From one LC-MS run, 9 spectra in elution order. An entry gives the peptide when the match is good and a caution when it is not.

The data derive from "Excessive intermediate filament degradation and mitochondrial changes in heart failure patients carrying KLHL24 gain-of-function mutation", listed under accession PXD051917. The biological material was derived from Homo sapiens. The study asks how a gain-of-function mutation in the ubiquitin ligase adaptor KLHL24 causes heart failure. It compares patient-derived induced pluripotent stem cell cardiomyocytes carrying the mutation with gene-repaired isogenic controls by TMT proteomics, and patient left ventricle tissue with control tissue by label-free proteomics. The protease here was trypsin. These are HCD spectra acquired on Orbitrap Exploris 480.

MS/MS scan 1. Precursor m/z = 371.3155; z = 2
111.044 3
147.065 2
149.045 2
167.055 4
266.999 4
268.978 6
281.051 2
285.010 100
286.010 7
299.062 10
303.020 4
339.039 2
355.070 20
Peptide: no reliable match

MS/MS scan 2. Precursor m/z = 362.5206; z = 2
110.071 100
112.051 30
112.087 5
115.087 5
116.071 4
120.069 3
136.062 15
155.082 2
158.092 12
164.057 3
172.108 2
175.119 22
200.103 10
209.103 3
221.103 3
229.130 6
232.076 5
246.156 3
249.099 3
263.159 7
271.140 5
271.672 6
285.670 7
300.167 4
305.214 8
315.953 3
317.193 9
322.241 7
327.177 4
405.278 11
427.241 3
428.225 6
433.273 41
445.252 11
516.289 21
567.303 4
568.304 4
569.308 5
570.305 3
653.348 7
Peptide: not identified

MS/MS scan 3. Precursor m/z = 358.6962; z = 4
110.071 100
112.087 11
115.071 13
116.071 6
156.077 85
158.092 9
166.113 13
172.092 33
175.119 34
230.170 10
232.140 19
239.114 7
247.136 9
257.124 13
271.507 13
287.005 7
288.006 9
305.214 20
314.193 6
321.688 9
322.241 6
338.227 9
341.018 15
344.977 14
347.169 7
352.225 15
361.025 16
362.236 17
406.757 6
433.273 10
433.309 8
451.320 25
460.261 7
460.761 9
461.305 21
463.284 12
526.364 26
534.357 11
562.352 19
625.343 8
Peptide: [TMTpro]-RLEHSGTDGR
Reliability: toss-up, 50%
Alternative assignments: something else (toss-up, 50%)
Assigned peaks:
mz,ion
110.071,immonium H
112.087,immonium R-NH3
158.092,y1-NH3
175.119,y1
232.140,y2
305.214,cleaved tag
347.169,y3
352.225,b3 2+

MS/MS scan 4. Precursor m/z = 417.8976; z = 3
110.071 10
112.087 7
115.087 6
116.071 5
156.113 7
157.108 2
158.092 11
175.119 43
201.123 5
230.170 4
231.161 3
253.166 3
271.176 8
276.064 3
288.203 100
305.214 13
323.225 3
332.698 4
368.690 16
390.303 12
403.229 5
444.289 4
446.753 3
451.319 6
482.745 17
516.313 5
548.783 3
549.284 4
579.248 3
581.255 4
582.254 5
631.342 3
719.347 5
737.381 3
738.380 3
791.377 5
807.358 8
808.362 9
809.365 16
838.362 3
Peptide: [TMTpro]-RC[Carbamidomethyl]DDLLR
Reliability: likely, 70%
Alternative assignments: [TMTpro]-RC[Carbamidomethyl]DLDLR (long shot, 15%); something else (long shot, 15%)
The peaks leave doubt about the order of one residue pair.
Assigned peaks, taking the likeliest candidate:
mz,ion
112.087,immonium R-NH3
157.108,y1-H2O
158.092,y1-NH3
175.119,y1
231.161,b1 2+
271.176,y2-NH3
276.064,int(C[Carbamidomethyl]D)
288.203,y2
305.214,cleaved tag
368.690,b3 2+
482.745,b5 2+
516.313,y4
631.342,y5
719.347,b3-NH3
791.377,y6

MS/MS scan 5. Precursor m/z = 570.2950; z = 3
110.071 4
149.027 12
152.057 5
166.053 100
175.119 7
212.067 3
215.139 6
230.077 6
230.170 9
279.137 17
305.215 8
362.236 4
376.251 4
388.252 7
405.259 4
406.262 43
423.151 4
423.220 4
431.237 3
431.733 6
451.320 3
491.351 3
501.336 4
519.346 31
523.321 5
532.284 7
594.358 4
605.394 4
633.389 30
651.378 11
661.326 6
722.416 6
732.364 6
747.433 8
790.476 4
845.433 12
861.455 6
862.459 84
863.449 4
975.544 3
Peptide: unassigned

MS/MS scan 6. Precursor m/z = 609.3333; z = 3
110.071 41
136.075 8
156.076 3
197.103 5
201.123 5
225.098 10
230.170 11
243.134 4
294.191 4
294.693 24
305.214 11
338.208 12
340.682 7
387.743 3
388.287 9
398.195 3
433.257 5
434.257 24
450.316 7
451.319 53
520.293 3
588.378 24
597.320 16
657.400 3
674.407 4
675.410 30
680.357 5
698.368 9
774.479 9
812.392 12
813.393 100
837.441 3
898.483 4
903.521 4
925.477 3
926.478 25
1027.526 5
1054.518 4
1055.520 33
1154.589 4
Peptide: no confident match

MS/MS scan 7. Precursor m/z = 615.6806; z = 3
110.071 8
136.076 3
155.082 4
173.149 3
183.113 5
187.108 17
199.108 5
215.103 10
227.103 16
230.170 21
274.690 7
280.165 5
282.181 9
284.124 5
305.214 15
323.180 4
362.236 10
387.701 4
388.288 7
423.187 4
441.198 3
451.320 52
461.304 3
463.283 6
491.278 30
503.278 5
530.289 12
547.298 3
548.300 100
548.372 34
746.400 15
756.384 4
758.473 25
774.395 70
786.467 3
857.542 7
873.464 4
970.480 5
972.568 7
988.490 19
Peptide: unassigned

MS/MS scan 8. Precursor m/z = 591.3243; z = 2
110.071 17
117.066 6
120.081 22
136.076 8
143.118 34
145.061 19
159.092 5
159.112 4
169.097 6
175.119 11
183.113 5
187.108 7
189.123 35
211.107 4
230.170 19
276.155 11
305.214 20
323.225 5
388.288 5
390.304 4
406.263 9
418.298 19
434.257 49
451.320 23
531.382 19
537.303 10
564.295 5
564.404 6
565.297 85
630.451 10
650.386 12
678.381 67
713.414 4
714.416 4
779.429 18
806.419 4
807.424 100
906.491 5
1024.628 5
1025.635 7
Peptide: [TMTpro]-EMLEVSGI
Reliability: likely, 80%
Alternative assignments: something else (long shot, 20%)
Assigned peaks:
mz,ion
117.066,int(SG-CO)
145.061,int(SG)
159.112,int(VS-CO)
169.097,int(VS-H2O)
187.108,int(VS)
189.123,y2
276.155,y3
305.214,cleaved tag
406.263,a1
434.257,b1
537.303,a2
565.297,b2
650.386,a3
678.381,b3
779.429,a4
807.424,b4
906.491,b5

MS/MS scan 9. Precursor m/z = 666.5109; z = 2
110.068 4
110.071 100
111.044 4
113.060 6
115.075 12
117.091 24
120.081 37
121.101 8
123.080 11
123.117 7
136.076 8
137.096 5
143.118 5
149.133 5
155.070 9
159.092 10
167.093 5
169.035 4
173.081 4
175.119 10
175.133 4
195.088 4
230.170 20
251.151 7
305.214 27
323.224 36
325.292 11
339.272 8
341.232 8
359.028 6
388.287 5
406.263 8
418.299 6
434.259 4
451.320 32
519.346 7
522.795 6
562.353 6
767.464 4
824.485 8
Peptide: no confident match